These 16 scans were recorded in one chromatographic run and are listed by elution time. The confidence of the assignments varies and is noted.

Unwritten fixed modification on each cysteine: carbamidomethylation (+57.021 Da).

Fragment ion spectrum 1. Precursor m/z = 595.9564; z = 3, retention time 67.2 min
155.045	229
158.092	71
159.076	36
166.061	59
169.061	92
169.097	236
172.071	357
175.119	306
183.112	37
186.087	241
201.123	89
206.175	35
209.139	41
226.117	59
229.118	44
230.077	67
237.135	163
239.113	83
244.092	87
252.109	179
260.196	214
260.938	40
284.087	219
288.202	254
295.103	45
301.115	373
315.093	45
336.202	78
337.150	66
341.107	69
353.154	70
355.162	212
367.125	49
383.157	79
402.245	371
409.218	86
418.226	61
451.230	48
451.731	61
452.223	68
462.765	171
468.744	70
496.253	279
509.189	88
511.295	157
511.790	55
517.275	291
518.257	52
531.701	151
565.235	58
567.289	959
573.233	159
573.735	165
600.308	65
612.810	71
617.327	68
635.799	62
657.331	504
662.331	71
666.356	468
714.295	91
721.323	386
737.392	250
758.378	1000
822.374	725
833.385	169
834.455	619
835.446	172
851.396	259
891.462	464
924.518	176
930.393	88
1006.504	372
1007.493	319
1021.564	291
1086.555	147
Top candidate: GNEVVHNTITGM[Oxidation]DNIR, 99%
Mods: oxidation on M12
Calculated monoisotopic mass: 1784.8475 Da
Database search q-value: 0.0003
Species: Pseudomonas aeruginosa
Peaks accounted for:
155.05 → b2-NH3
158.09 → y1-NH3
172.07 → b2
175.12 → y1
284.09 → b3-NH3
288.20 → y2
301.12 → b3
336.20 → int VVH
353.15 → int HNT
383.16 → b4-NH3
402.25 → y3
452.22 → int VHNT
517.28 → y4
600.31 → y5-CH4SO
635.80 → y11-NH3 2+
657.33 → y6-CH4SO
721.32 → y6
758.38 → y7-CH4SO
822.37 → y7
833.39 → b8-H2O
851.40 → b8
1086.56 → y10-CH4SO

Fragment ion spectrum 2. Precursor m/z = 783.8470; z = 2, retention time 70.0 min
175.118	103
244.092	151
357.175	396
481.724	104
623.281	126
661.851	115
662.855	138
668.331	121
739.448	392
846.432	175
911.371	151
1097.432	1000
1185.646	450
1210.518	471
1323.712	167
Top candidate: LDQLGEQCSMTER, 90%
Mods: only the fixed ones
Calculated monoisotopic mass: 1565.6814 Da
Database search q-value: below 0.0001
Species: Pseudomonas aeruginosa
Peaks accounted for:
175.12 → y1
244.09 → int DQ
357.18 → b3
623.28 → y5
911.37 → y7
1097.43 → y9
1210.52 → y10

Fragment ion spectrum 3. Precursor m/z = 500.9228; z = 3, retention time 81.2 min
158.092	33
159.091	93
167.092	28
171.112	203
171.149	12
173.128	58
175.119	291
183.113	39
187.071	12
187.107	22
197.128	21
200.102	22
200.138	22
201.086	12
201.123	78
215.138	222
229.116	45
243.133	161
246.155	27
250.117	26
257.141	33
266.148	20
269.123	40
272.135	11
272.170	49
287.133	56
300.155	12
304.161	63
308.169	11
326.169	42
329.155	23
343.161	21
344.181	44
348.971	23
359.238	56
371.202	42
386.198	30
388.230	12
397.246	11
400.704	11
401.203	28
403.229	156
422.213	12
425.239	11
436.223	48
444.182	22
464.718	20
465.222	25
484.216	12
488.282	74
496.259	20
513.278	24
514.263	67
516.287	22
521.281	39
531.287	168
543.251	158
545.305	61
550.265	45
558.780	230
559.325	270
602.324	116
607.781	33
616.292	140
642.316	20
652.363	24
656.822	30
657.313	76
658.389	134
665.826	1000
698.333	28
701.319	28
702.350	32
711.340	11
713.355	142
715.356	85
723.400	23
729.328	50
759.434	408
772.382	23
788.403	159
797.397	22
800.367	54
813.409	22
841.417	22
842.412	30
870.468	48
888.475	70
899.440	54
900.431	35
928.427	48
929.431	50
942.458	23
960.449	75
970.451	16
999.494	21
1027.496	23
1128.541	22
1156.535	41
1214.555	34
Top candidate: AVVDRGDWAQVER, 99%
Mods: none
Calculated monoisotopic mass: 1499.7481 Da
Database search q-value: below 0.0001
Species: Pseudomonas aeruginosa
Peaks accounted for:
158.09 → y1-NH3
159.09 → W immonium
171.11 → b2
175.12 → y1
200.10 → int AQ
201.12 → int VE-CO
229.12 → int VE
257.14 → y4-H2O 2+
266.15 → y4 2+
272.14 → int DR
287.13 → y2-NH3
304.16 → y2
329.16 → int DRG
371.20 → int VDR
386.20 → y3-NH3
403.23 → y3
444.18 → int DRGD
513.28 → y4-H2O
514.26 → y4-NH3
531.29 → y4
550.27 → y9-NH3 2+
558.78 → y9 2+
602.32 → y5
607.78 → y10-NH3 2+
616.29 → y10 2+
656.82 → y11-H2O 2+
657.31 → y11-NH3 2+
665.83 → y11 2+
713.36 → b7
715.36 → y12 2+
788.40 → y6
899.44 → b8
960.45 → y8
1214.56 → y10-NH3

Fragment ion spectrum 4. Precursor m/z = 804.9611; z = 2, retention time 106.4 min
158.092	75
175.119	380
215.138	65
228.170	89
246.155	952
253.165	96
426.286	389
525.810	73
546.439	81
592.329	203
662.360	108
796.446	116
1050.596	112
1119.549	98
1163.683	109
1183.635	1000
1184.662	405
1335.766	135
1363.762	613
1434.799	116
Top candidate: GVLRPQISQAIAEAR, 90%
Mods: none
Calculated monoisotopic mass: 1607.9107 Da
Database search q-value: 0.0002
Species: Pseudomonas aeruginosa
Peaks accounted for:
158.09 → y1-NH3
175.12 → y1
246.16 → y2
426.29 → b4
525.81 → b10 2+
592.33 → y11 2+
796.45 → prec-NH3 2+
1050.60 → b10
1163.68 → b11
1183.64 → y11
1335.77 → a13
1363.76 → b13
1434.80 → b14

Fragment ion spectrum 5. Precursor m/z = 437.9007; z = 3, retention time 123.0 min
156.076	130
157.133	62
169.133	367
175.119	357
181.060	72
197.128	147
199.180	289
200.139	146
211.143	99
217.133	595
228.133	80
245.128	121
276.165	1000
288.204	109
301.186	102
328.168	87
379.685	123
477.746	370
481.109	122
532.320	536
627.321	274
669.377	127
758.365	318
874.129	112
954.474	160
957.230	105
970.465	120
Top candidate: LPFPVMHVDTR, 99%
Mods: none
Calculated monoisotopic mass: 1310.6805 Da
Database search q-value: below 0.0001
Species: Pseudomonas aeruginosa
Peaks accounted for:
169.13 → int PV-CO
175.12 → y1
197.13 → int PV
211.14 → b2
217.13 → int PF-CO
245.13 → int PF
276.17 → y2
328.17 → int PVM
379.69 → y6 2+
477.75 → y8 2+
627.32 → y5
758.37 → y6
954.47 → y8

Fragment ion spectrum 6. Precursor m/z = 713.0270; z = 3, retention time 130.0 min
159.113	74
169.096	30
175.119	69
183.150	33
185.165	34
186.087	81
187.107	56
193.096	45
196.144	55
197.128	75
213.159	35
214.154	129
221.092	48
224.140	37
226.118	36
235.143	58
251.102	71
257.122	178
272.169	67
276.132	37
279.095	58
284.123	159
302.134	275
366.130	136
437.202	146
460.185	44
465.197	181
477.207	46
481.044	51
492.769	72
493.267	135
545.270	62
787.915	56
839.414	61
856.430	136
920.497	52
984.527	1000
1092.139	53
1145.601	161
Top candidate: VSDYVGYANAIPGARPLMDK, 60%; none of these, 40%
Peaks accounted for:
159.11 → a2
169.10 → b2-H2O
186.09 → int AN
187.11 → b2
193.10 → int GY-CO
221.09 → int GY
226.12 → int PGA
251.10 → int DY-CO
257.12 → int ANA
279.10 → int DY
284.12 → b3-H2O
302.13 → b3
366.13 → int SDY
437.20 → a4
465.20 → b4
492.77 → y9 2+
984.53 → y9

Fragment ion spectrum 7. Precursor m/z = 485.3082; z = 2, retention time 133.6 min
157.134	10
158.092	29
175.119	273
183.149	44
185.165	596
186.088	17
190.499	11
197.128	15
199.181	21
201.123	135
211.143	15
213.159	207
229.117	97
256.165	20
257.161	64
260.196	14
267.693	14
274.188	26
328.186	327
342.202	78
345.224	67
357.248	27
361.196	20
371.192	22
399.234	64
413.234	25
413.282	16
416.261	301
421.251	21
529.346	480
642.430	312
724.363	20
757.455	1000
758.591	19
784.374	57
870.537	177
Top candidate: VLDIIAAVR, 99%
Mods: none
Calculated monoisotopic mass: 968.6019 Da
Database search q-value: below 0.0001
Species: Pseudomonas aeruginosa
Peaks accounted for:
158.09 → y1-NH3
175.12 → y1
185.17 → a2
201.12 → int LD-CO
213.16 → b2
229.12 → int LD
256.17 → int IAA
257.16 → y2-NH3
274.19 → y2
328.19 → b3
342.20 → int LDI
345.22 → y3
399.23 → y4-NH3
416.26 → y4
529.35 → y5
642.43 → y6
757.46 → y7
870.54 → y8

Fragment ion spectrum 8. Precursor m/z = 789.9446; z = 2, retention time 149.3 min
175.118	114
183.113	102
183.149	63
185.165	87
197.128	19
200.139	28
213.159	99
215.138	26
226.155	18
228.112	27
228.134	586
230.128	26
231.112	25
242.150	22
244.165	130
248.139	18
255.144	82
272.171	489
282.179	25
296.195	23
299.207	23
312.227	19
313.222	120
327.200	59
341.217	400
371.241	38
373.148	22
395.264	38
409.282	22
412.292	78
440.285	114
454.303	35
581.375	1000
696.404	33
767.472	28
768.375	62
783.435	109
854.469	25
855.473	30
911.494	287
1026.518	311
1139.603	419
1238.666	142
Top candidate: GAVLVLDGASDPLVPR, 99%
Mods: none
Calculated monoisotopic mass: 1577.8777 Da
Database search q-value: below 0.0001
Species: Pseudomonas aeruginosa
Peaks accounted for:
175.12 → y1
185.17 → int VL-CO
197.13 → int VP
200.14 → a3
213.16 → int VL
228.13 → b3
255.14 → y2-NH3
272.17 → y2
312.23 → int VLV
313.22 → a4
341.22 → b4
371.24 → y3
412.29 → a5
440.29 → b5
581.38 → y5
696.40 → y6
783.44 → y7
854.47 → y8
911.49 → y9
1026.52 → y10
1139.60 → y11
1238.67 → y12

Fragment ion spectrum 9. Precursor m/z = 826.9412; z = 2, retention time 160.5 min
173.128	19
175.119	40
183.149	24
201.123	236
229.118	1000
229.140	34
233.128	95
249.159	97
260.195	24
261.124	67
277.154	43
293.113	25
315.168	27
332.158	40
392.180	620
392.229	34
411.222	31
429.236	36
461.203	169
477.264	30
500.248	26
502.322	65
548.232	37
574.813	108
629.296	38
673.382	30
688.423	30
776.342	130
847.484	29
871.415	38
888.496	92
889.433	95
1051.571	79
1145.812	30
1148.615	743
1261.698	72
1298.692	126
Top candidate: VEYLPYAESVELIK, 99%
Mods: none
Calculated monoisotopic mass: 1651.8709 Da
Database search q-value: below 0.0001
Species: Pseudomonas aeruginosa
Peaks accounted for:
201.12 → a2
229.12 → b2
233.13 → int PY-CO
249.16 → int YL-CO
260.20 → y2
261.12 → int PY
277.15 → int YL
293.11 → int EY
332.16 → int PYA
392.18 → b3
429.24 → int SVEL
461.20 → int PYAE
502.32 → y4
548.23 → int PYAES
574.81 → y10 2+
688.42 → y6
888.50 → y8
1051.57 → y9
1148.62 → y10
1261.70 → y11

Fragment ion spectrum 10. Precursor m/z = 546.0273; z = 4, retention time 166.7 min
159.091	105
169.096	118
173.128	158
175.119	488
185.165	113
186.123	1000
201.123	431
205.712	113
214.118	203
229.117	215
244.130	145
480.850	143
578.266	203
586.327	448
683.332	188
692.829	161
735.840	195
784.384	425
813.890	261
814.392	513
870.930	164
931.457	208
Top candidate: NVEVIGVSIDSHFTHNAWR, 90%
Mods: none
Calculated monoisotopic mass: 2180.0763 Da
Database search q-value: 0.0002
Species: Pseudomonas aeruginosa
Peaks accounted for:
159.09 → W immonium
173.13 → int SI-CO
175.12 → y1
186.12 → a2
201.12 → int SI
214.12 → b2
229.12 → int VE
244.13 → int GVS
578.27 → y9 2+
683.33 → y5
735.84 → y12 2+
784.38 → y6
813.89 → y14 2+
931.46 → y7

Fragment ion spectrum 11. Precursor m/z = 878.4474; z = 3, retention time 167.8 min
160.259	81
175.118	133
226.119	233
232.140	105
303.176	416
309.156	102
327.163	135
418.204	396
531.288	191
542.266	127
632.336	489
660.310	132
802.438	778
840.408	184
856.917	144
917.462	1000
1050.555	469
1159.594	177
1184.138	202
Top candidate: LLPQTFQGGALNSM[Oxidation]EIDGLTLDAGR, 90%
Mods: oxidation on M14
Calculated monoisotopic mass: 2632.3167 Da
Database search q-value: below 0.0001
Species: Pseudomonas aeruginosa
Peaks accounted for:
175.12 → y1
226.12 → int PQ
232.14 → y2
303.18 → y3
309.16 → int PQT-H2O
327.16 → int PQT
418.20 → y4
531.29 → y5
632.34 → y6
802.44 → y8
917.46 → y9
1159.59 → y11

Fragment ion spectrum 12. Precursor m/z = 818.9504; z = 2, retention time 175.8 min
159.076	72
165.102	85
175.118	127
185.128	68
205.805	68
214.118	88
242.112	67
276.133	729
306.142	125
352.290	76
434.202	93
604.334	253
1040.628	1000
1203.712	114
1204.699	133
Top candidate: SAFQYPLLIGSEALK, 90%
Mods: none
Calculated monoisotopic mass: 1635.8872 Da
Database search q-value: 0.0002
Species: Pseudomonas aeruginosa
Peaks accounted for:
159.08 → b2
185.13 → int AL
276.13 → int FQ
306.14 → b3
434.20 → b4
604.33 → y6
1040.63 → y10
1203.71 → y11

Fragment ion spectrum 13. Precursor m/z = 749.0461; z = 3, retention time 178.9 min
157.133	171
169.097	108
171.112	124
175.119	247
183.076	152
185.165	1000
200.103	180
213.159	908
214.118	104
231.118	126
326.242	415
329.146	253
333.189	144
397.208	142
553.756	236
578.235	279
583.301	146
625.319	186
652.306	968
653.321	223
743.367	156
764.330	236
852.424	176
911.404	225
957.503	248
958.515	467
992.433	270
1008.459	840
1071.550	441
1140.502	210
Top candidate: AQEIFAHLSPALDSISTAMSR, 90%
Mods: none
Calculated monoisotopic mass: 2244.1209 Da
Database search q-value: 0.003
Species: Pseudomonas aeruginosa
Peaks accounted for:
175.12 → y1
183.08 → b2-NH3
200.10 → b2
329.15 → b3
397.21 → int PALD
583.30 → b11 2+
652.31 → y6
743.37 → prec-NH3 3+
852.42 → y8
Likely co-fragmented peptide: DAFMLHYNFPPFSVGECGR (3+), giving y5 578.24, y7 764.33, y8 911.40, b8 992.43, y9 1008.46

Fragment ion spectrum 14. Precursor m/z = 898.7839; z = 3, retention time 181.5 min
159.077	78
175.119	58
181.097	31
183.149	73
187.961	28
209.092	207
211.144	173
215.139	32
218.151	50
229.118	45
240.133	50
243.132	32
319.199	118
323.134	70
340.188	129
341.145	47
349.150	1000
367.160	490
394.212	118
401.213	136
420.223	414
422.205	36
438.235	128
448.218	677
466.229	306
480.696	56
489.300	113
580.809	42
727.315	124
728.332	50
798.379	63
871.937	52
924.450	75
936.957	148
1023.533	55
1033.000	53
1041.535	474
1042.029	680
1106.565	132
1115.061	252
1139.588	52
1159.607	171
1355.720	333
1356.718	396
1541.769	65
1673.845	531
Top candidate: [Gln->pyro-Glu]-QPGTVFPLESNGEPVHDFASLGLTAK, 90%
Mods: cyclisation to pyroglutamate on the N-terminus
Calculated monoisotopic mass: 2693.3337 Da
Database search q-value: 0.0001
Species: Pseudomonas aeruginosa
Peaks accounted for:
159.08 → int GT
181.10 → a2
183.15 → int PL-CO
209.09 → b2
211.14 → int PL
215.14 → int LT
218.15 → y2
243.13 → int LE
319.20 → y3
340.19 → int PLE
349.15 → b4-H2O
367.16 → b4
438.24 → a5
448.22 → b5-H2O
466.23 → b5
489.30 → y5
871.94 → y17 2+
1033.00 → y20-NH3 2+
1041.54 → y20 2+
1042.03 → y20 2+ 13C
1106.57 → y21-NH3 2+
1115.06 → y21 2+
1159.61 → y11
1355.72 → y13
1356.72 → y13 13C
1541.77 → y15

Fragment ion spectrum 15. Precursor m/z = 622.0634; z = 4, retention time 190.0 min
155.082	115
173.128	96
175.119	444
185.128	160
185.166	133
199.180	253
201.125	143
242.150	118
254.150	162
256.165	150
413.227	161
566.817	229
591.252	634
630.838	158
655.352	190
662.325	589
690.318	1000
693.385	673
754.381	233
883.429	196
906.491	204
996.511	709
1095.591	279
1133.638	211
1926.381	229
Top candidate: DRDGFVLSDGSGALVLEELEHAR, 90%
Mods: none
Calculated monoisotopic mass: 2484.2245 Da
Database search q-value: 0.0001
Species: Pseudomonas aeruginosa
Peaks accounted for:
173.13 → int LS-CO
175.12 → y1
185.13 → int AL
201.13 → int LS
242.15 → int GAL
591.25 → b5
662.33 → a6
690.32 → b6
754.38 → y6
883.43 → y7
996.51 → y8
1095.59 → y9

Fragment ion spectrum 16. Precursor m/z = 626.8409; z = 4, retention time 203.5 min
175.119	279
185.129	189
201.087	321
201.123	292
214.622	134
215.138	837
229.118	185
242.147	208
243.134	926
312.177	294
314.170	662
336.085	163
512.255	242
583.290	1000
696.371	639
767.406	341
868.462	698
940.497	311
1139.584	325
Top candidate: IEALELQNLLEVAEATAIAAEHR, 90%
Mods: none
Calculated monoisotopic mass: 2503.3282 Da
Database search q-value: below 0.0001
Species: Pseudomonas aeruginosa
Peaks accounted for:
175.12 → y1
185.13 → int AL
201.09 → int EA
201.12 → int EV-CO
215.14 → a2
229.12 → int EV
242.15 → int LQ
243.13 → b2
312.18 → y2
314.17 → b3
512.26 → y4
583.29 → y5
696.37 → y6
767.41 → y7
868.46 → y8
1139.58 → y11

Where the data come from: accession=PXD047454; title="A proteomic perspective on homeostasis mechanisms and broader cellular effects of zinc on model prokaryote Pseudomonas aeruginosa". Sample from Pseudomonas aeruginosa PAO1. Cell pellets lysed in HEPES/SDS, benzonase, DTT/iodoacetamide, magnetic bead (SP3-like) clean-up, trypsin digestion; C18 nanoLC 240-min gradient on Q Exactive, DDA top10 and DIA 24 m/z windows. Digestion enzyme: trypsin. The instrument used was Q Exactive.